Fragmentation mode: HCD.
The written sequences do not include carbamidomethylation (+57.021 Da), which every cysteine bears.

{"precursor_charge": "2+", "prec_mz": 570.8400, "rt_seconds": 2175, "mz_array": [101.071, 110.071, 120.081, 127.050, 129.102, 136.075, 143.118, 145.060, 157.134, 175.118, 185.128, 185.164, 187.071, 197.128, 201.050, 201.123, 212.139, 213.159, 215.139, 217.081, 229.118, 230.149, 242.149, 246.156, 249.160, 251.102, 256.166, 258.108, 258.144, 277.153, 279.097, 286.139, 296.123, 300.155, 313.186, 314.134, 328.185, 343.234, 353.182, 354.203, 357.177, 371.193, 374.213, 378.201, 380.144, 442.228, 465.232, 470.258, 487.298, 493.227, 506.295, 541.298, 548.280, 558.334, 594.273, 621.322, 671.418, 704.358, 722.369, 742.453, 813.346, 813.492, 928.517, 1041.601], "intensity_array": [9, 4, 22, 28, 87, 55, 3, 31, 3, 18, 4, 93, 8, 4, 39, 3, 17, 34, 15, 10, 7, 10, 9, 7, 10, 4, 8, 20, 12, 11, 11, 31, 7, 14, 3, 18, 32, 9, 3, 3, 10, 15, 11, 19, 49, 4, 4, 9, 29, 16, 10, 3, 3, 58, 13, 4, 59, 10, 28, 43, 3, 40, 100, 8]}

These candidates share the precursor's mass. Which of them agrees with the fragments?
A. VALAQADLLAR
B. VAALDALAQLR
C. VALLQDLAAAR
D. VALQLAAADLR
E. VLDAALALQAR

Selected: E, VLDAALALQAR. A count of matched b and y ions gives 3 for A, 7 for B, 3 for C, 2 for D and 13 for E.

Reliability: 99%
Fragment annotation: 175.118 y1; 246.156 y2; 374.213 y3; 487.298 y4; 558.334 y5; 671.418 y6; 742.453 y7; 813.492 y8; 928.517 y9; 1041.601 y10; 213.159 b2; 328.185 b3; 470.258 b5; 185.164 a2; 157.134 int. AL-CO; 185.128 int. AL; 187.071 int. DA; 201.123 int. LD-CO; 229.118 int. LD; 242.149 int. LQ; 256.166 int. AAL; 258.108 int. DAA; 300.155 int. LDA; 313.186 int. ALQ; 371.193 int. LDAA; 101.071 imm(Q)